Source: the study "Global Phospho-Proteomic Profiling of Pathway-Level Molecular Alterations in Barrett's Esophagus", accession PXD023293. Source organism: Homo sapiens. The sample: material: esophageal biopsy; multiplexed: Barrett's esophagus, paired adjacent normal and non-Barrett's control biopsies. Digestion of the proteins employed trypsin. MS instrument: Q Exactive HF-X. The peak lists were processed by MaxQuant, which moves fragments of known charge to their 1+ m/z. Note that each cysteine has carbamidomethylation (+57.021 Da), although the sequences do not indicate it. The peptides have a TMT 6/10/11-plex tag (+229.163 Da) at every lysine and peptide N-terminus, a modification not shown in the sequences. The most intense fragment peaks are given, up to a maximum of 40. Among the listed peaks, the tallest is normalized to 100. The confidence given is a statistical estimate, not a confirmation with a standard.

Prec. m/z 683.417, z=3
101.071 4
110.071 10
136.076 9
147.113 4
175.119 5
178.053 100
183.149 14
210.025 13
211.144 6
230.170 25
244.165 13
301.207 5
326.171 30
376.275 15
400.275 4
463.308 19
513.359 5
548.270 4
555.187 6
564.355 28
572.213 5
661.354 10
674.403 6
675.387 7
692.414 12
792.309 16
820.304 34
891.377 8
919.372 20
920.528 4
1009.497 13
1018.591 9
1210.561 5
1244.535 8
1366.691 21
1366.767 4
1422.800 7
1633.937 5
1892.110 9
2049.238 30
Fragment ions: imm(Q) = 101.071 | y1 = 175.119 | cleaved tag = 230.170 | b1 = 301.207 | b2 = 400.275 | b3 = 513.359 | y13 = 1422.800
Top candidate: AVLLGPPGAGKGTQAPR, 0.90
Mods: only the fixed ones | Share of listed intensity explained: 10% | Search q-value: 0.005 | Protein: Adenylate kinase 2, mitochondrial (AK2, P54819) | Position in protein: 18-34 | Order not shown by the fragments: G5-P16